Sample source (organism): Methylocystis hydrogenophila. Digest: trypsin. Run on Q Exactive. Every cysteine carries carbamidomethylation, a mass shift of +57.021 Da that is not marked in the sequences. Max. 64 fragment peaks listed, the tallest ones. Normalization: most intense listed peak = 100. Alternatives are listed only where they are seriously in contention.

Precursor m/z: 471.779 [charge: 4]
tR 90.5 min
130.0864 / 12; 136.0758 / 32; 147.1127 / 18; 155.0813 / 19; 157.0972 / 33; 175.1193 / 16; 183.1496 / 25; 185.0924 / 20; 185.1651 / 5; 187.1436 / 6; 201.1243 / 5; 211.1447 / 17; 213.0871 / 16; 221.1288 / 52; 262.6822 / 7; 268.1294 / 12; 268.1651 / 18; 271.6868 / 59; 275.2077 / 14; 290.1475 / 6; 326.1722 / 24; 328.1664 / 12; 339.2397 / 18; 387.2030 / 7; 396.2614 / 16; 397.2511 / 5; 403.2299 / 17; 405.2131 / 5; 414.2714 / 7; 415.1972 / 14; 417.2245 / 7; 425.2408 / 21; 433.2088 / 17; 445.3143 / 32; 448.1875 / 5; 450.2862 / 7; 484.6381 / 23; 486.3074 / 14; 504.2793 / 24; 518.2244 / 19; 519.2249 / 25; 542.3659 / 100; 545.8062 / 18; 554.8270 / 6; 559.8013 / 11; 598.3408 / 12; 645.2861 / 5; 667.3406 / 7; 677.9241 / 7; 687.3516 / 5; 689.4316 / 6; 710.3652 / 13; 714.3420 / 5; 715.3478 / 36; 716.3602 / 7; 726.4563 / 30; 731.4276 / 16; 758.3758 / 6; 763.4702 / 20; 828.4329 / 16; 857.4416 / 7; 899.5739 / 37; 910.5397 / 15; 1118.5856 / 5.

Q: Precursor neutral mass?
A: 1883.087 Da, the result of (m/z minus 1.00728) times 4.

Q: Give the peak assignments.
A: 130.0864 -> y1-NH3, 147.1127 -> y1, 155.0813 -> internal-PG, 157.0972 -> a2, 183.1496 -> internal-PL-CO, 185.0924 -> b2, 211.1447 -> internal-PL, 213.0871 -> internal-PD, 268.1294 -> b3-H2O, 268.1651 -> internal-PGL, 271.6868 -> y5(2+), 275.2077 -> y2, 326.1722 -> internal-PDL, 339.2397 -> internal-KPL, 396.2614 -> internal-PGLK, 405.2131 -> a4, 415.1972 -> b4-H2O, 425.2408 -> internal-PDLV, 433.2088 -> b4, 445.3143 -> y4, 450.2862 -> y8(2+), 484.6381 -> y13(3+), 486.3074 -> internal-KPLF, 542.3659 -> y5, 598.3408 -> b11(2+), 645.2861 -> b6, 677.9241 -> y12(2+), 689.4316 -> y6, 726.4563 -> y13(2+), 758.3758 -> b7, 857.4416 -> b8, 899.5739 -> y8

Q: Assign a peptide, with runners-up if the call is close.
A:
1. SPTFPDLVKPLFPGLKK: high

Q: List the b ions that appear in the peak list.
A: b2, b4, b6, b7, b8 and b11.

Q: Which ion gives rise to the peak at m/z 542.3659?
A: m/z 542.3659: y5, the last 5 residues (PGLKK), charge 1+.